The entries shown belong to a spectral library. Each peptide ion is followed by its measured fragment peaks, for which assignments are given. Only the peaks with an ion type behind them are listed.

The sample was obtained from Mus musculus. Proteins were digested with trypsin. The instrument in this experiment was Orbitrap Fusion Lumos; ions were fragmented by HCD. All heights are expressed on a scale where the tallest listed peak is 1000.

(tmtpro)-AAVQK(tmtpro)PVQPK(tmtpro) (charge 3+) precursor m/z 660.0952
- mz 305.215 y 297 ion tag ion
- mz 348.257 y 65 ion a1+
- mz 376.252 y 204 ion b1+
- mz 447.289 y 225 ion b2+
- mz 451.321 y 170 ion y1+
- mz 546.358 y 235 ion b3+
- mz 548.374 y 1000 ion y2+
- mz 553.864 y 375 ion b5++
- mz 561.369 y 47 ion int QK(tmtpro)
- mz 651.926 y 123 ion b7++
- mz 658.422 y 109 ion y3-H2O+
- mz 674.417 y 212 ion b4+
- mz 676.433 y 102 ion y3+
- mz 715.954 y 178 ion b8++
- mz 757.491 y 52 ion y4-H2O+
- mz 855.526 y 46 ion y5-NH3+
- mz 872.554 y 426 ion y5+
- mz 1106.718 y 95 ion b5+
Conf.: secure, 99%

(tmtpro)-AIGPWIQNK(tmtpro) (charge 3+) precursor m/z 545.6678
- mz 101.071 y 55 ion imm. Q
- mz 155.082 y 35 ion int GP
- mz 159.092 y 74 ion imm. W
- mz 242.150 y 64 ion int IQ
- mz 256.145 y 112 ion int PW-CO
- mz 284.140 y 139 ion int PW
- mz 305.215 y 237 ion tag ion
- mz 338.702 y 30 ion y3-NH3++
- mz 341.161 y 73 ion int GPW
- mz 348.257 y 106 ion a1+
- mz 376.252 y 468 ion b1+
- mz 451.321 y 609 ion y1+
- mz 461.342 y 67 ion a2+
- mz 489.337 y 573 ion b2+
- mz 548.337 y 119 ion y2-NH3+
- mz 565.364 y 808 ion y2+
- mz 643.412 y 62 ion b4+
- mz 675.413 y 89 ion y3-H2O+
- mz 676.396 y 436 ion y3-NH3+
- mz 693.423 y 451 ion y3+
- mz 789.481 y 27 ion y4-NH3+
- mz 801.496 y 573 ion a5+
- mz 806.508 y 78 ion y4+
- mz 829.491 y 1000 ion b5+
- mz 914.581 y 61 ion a6+
- mz 942.577 y 102 ion b6+
Conf.: secure, 99%

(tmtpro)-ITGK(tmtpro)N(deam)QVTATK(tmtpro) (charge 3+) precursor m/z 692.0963
- mz 305.214 y 376 ion tag ion
- mz 390.304 y 171 ion a1+
- mz 418.298 y 364 ion b1+
- mz 451.321 y 388 ion y1+
- mz 504.841 y 95 ion b4++
- mz 519.345 y 81 ion b2+
- mz 552.370 y 190 ion y2+
- mz 562.353 y 1000 ion b5++
- mz 623.408 y 115 ion y3+
- mz 626.384 y 183 ion b6++
- mz 675.920 y 97 ion b7++
- mz 686.092 y 88 ion p-H2O+++
- mz 706.403 y 73 ion int TGK(tmtpro)N(deam)
- mz 724.453 y 321 ion y4+
- mz 823.526 y 99 ion y5+
- mz 828.993 y 188 ion y10++
- mz 933.568 y 70 ion y6-H2O+
- mz 934.556 y 159 ion y6-NH3+
- mz 951.579 y 631 ion y6+
- mz 1066.607 y 168 ion y7+
- mz 1123.691 y 109 ion b5+
Conf.: secure, 99%

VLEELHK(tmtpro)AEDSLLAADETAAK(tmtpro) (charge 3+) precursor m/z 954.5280
- mz 110.071 y 319 ion imm. H
- mz 185.165 y 256 ion a2+
- mz 213.160 y 311 ion b2+
- mz 243.135 y 82 ion int LE
- mz 259.093 y 142 ion int EE
- mz 305.215 y 472 ion tag ion
- mz 342.203 y 177 ion b3+
- mz 372.178 y 165 ion int LEE
- mz 451.320 y 1000 ion y1+
- mz 471.246 y 311 ion b4+
- mz 522.358 y 908 ion y2+
- mz 570.370 y 99 ion int HK(tmtpro)
- mz 577.350 y 447 ion b7++
- mz 593.394 y 722 ion y3+
- mz 612.869 y 347 ion b8++
- mz 677.386 y 189 ion b9++
- mz 694.446 y 577 ion y4+
- mz 721.389 y 286 ion b6+
- mz 734.901 y 581 ion b10++
- mz 748.417 y 137 ion int K(tmtpro)AED
- mz 769.412 y 471 ion b11-H2O++
- mz 778.422 y 509 ion b11++
- mz 823.484 y 288 ion y5+
- mz 825.957 y 256 ion b12-H2O++
- mz 826.462 y 423 ion b12-H2O++ isotope
- mz 834.960 y 264 ion b12++
- mz 835.460 y 390 ion b12++ isotope
- mz 891.505 y 482 ion b13++
- mz 927.017 y 199 ion b14++
- mz 938.514 y 496 ion y6+
- mz 962.545 y 139 ion b15++
- mz 1009.547 y 314 ion y7+
- mz 1062.589 y 85 ion y8-H2O+
- mz 1071.092 y 101 ion y15++
- mz 1080.588 y 264 ion y8+
- mz 1193.666 y 103 ion y9+
Conf.: secure, 99%